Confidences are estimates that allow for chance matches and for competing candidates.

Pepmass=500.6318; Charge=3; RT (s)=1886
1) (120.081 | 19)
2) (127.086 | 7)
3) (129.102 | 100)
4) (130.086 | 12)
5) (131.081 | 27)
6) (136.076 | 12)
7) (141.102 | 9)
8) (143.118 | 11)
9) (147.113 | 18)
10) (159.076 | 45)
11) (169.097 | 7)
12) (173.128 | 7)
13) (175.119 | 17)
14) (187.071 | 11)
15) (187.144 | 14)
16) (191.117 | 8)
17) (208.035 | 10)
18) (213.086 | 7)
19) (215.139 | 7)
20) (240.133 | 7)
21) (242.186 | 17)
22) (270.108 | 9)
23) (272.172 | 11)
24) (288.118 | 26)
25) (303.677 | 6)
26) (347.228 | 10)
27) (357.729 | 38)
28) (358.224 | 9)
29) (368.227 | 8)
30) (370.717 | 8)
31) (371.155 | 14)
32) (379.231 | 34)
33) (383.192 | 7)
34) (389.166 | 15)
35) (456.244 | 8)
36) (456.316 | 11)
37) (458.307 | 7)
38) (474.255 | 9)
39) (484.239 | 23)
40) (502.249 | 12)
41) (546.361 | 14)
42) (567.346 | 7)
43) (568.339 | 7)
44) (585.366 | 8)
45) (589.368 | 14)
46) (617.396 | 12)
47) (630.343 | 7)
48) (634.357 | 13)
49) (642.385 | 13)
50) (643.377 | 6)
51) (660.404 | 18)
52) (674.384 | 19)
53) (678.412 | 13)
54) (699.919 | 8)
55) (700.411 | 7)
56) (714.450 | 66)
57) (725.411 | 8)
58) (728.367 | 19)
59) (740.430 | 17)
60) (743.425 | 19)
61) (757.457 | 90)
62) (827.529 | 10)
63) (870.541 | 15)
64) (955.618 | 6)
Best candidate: TGETIKIPAAK[+43.0058]TVK (confidence 85%); else none of these (confidence 15%)
Modifications: carbamylation on K11 | Monoisotopic mass: 1498.8719 Da | Precursor mass error: +1.1 ppm | Backbone bonds with an ion: 11 of 13 | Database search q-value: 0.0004 | Neutral mass: 1498.874 Da | Stretches of unproven order: A10-K11, T12-V13
Ion assignments:
  129.102 y1-H2O
  130.086 y1-NH3
  131.081 a2
  141.102 int PA-CO
  147.113 y1
  159.076 b2
  169.097 int PA
  187.071 int GE
  187.144 int TI-CO
  215.139 int TI
  240.133 int PAA
  242.186 int IK
  270.108 b3-H2O
  288.118 b3
  347.228 y3
  370.717 y7-NH3++
  371.155 b4-H2O
  379.231 y7++
  389.166 b4
  456.316 int TIKI
  474.255 a5
  484.239 b5-H2O
  502.249 b5
  589.368 y5
  630.343 b6
  642.385 y6-H2O
  643.377 y6-NH3
  660.404 y6
  699.919 y13++
  725.411 b7-H2O
  740.430 y7-NH3
  743.425 b7
  757.457 y7
  870.541 y8

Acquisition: The sample derives from Burkholderia sp. H5.7(2011). Conditions of this sample: strain: SRS-46; genome: SAMN08567954; material: cells; treatment: uranyl nitrate; dose: 1000 µM uranium; time: 1 day; medium: 4 M medium with 0.04% yeast extract. Digest: trypsin. Data were collected on Q Exactive.